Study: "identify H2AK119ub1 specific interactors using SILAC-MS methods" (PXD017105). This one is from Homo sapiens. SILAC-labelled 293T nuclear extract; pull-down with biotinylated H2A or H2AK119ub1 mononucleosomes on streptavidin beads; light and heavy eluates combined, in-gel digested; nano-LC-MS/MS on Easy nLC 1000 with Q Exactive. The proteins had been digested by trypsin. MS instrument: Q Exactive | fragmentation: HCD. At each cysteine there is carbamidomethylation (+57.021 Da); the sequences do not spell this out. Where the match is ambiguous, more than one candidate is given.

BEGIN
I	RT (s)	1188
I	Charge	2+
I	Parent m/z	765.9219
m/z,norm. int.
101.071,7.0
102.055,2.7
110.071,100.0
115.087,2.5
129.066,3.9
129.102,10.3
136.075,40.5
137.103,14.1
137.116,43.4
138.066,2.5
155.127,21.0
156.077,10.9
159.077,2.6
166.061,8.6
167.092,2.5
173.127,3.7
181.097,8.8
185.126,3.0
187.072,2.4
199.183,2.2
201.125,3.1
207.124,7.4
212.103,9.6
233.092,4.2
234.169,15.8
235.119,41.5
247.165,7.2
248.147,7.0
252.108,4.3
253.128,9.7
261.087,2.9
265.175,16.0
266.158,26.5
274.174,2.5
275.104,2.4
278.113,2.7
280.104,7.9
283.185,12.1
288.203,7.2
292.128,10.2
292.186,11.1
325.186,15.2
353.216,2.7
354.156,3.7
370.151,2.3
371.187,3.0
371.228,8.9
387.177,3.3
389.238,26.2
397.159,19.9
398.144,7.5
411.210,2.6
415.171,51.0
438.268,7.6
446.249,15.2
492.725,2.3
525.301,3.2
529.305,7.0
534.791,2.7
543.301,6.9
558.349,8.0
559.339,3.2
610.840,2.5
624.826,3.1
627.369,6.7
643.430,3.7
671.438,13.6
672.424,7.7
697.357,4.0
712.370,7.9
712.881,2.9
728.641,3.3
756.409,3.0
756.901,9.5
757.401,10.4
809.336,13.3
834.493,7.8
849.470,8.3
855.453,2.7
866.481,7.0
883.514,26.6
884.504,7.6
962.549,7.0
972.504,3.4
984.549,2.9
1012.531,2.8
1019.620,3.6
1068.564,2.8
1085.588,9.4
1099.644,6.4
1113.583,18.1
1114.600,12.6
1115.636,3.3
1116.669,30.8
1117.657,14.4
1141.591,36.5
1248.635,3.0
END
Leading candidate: YNHPK(+8)PNLLYQK(+8) (very strong)
Modifications: a heavy SILAC label on K5 and a heavy SILAC label on K12; Formula: C59[13C]12H107N15[15N]4O18; Explained intensity: 62%; Cleavages seen: 9 of 11; From protein: G patch domain-containing protein 4 (GPATCH4, Q5T3I0); Location: 97-108; Taxon: Homo sapiens; Residues whose order the peaks leave open: Y1-N2, P6-N7
Identified fragments: imm. Q (101.071), imm. H (110.071), imm. Y (136.075), y1-18 (137.116), y1 (155.127), int HP-28 (207.124), int PN (212.103), int PK(+8) (234.169), int HP (235.119), int NH (252.108), b2-17 (261.087), y2-18 (265.175), y2-17 (266.158), b2 (278.113), y2 (283.185), int YQ (292.128), int PNL (325.186), int HPK(+8) (371.228), a3 (387.177), b3-18 (397.159), b3-17 (398.144), b3 (415.171), int PNLL (438.268), y3 (446.249), b9-17^2 (534.791), b9^2 (543.301), int PK(+8)PNL (558.349), y4 (559.339), b10^2 (624.826), y10^2 (627.369), y5 (672.424), prec-17^2 (757.401), y7-17 (866.481), y7 (883.514), b8 (972.504), y8 (1019.620), b9-17 (1068.564), b9 (1085.588), y9-17 (1099.644), y9 (1116.669)